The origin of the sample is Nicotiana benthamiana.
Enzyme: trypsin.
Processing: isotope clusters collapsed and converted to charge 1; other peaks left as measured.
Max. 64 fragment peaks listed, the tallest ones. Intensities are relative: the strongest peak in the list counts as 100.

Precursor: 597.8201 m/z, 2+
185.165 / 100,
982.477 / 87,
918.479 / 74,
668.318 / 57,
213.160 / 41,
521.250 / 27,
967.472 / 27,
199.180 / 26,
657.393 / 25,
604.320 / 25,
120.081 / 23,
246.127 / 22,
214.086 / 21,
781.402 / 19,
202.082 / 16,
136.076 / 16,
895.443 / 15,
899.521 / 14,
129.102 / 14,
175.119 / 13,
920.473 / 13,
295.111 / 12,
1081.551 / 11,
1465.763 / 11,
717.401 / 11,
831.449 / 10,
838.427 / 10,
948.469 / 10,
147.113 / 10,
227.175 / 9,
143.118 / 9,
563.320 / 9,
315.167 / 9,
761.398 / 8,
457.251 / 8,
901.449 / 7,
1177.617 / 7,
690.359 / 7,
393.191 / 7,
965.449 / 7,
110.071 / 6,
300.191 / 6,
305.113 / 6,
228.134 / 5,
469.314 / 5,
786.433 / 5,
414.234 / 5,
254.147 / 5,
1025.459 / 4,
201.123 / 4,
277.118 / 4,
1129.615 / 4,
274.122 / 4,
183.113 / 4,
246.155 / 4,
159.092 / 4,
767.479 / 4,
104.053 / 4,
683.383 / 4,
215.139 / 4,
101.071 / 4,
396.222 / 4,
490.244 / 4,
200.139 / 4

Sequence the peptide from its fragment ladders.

Precursor record: m/z 597.8201 | charge 2+ | neutral mass 1193.626 Da.

Reading the y ions from the C-terminus, with water plus a proton (19.018) as the start:
y1 175.119: +156.101 = R
y2 246.155: +71.036 = A
y3 393.191: +147.036 = M(+15.99)
y4 521.250: +128.059 = Q
y5 668.318: +147.068 = F
y6 781.402: +113.084 = L/I
y7 895.443: +114.041 = N
y8 982.477: +87.034 = S
y9 1081.551: +99.074 = V
The gap from the last y ion to the whole peptide (MH+) is 113.08, which corresponds to L/I

b series, N-terminal end first, starting from the mass of a proton (1.007):
b2 213.160: +212.153 = a gap that may be L/I + V (this step gives no order)
b3 300.191: +87.031 = S
b4 414.234: +114.043 = N

Peptide: LVSNLFQM(ox)AR | calculated mass: 1193.623 Da. These steps cannot tell L from I.

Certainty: confident
Annotation:
mz,ion
175.119,y1+
246.155,y2+
393.191,y3+
521.250,y4+
668.318,y5+
781.402,y6+
895.443,y7+
982.477,y8+
1081.551,y9+
213.160,b2+
300.191,b3+
414.234,b4+
457.251,y4-CH4SO+
604.320,y5-CH4SO+
717.401,y6-CH4SO+
831.449,y7-CH4SO+
918.479,y8-CH4SO+
965.449,y8-NH3+
396.222,b4-H2O+
185.165,a2+
200.139,internal NL-CO
202.082,internal SN
228.134,internal NL
315.167,internal SNL
101.071,Q immonium
104.053,M immonium
120.081,F immonium